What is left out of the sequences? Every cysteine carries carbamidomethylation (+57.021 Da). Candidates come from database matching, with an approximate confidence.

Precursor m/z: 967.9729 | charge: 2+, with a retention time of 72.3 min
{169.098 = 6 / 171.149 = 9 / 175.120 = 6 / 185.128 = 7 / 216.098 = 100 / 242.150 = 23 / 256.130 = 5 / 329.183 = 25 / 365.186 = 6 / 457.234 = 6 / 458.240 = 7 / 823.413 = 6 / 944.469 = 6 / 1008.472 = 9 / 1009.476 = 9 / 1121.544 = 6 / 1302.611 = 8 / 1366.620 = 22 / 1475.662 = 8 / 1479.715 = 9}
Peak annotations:
ion	m/z
AL internal	185.128
b2	216.098
QL internal	242.150
b3	329.183
y3	365.186
b4	457.234
y10-CH4SO	944.469
y10	1008.472
y10 iso1	1009.476
y11	1121.544
Peptide call: SQLQIDEIDADSALAM(+15.99)AK (prob. 0.90)
Modified residues: oxidation on M16
Monoisotopic mass: 1933.9303 Da
Precursor mass error: +0.5 ppm
Matched intensity: 70%
Bond coverage: 6 of 17
Observed mass: 1933.931 Da
Residues the ladder does not order: S1-Q2, I5-E7, D9-A15, M16-K18

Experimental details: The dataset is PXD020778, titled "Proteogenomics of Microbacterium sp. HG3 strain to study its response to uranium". Sample from Microbacterium sp. Sample details: strain: HG3. Peptides were generated by digestion with trypsin. Instrument used: Q Exactive HF.